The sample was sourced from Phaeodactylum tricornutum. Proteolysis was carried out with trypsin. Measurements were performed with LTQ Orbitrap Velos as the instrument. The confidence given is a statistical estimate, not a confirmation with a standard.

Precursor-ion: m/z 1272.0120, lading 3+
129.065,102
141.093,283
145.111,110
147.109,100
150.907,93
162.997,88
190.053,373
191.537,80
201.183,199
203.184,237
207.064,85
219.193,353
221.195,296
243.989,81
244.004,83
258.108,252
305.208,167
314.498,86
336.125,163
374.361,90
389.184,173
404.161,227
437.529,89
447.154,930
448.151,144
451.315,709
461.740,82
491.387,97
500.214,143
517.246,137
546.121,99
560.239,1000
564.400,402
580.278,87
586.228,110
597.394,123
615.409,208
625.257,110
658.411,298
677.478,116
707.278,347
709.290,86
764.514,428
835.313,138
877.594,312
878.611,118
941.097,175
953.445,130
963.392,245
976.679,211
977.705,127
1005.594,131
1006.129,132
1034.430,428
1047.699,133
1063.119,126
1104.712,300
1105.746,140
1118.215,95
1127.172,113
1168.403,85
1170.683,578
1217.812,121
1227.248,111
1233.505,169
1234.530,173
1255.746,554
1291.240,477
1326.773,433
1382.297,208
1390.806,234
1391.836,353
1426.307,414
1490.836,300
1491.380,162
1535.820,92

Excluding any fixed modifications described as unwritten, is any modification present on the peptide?
Yes. On the peptide: acetylation on the N-terminus, oxidation on M1, oxidation on M5, an iTRAQ 8-plex tag on K19 and an iTRAQ 8-plex tag on K30.

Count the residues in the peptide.
The peptide has 30 residues.

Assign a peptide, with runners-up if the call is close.
(ac)-M(ox)EQLM(ox)QQAQAAGLSQDEGK(itraq8)SSLGAVLSLLK(itraq8) (99%)

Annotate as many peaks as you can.
560.239 [b4], 447.154 [b3], 451.315 [y1], 1170.683 [y17++], 1255.746 [y19++], 1291.240 [y20++], 1326.773 [y21++], 764.514 [y4], 1034.430 [b8], 1426.307 [y23++], 564.400 [y2], 190.053 [b1], 707.278 [b5], 877.594 [y5], 1104.712 [y8], 258.108 [internal EQ], 963.392 [b7], 1390.806 [y22++], 404.161 [internal M(ox)QQ], 976.679 [y6], 1382.297 [y22-NH3++], 941.097 [y13++], 389.184 [internal QLM(ox)], 1233.505 [b10], 517.246 [internal QLM(ox)Q], 1047.699 [y7], 1063.119 [y15++], 1217.812 [y9], 677.478 [y3], 1127.172 [y16++], 1227.248 [y18++], 129.065 [internal AG]

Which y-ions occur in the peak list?
y1, y2, y3, y4, y5, y6, y7, y8, y9, y13, y15, y16, y17, y18, y19, y20, y21, y22 and y23.

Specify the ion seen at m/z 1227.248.
Ion y18++ is the peak at m/z 1227.248: the last 18 residues (LSQDEGKSSLGAVLSLLK), charge 2+.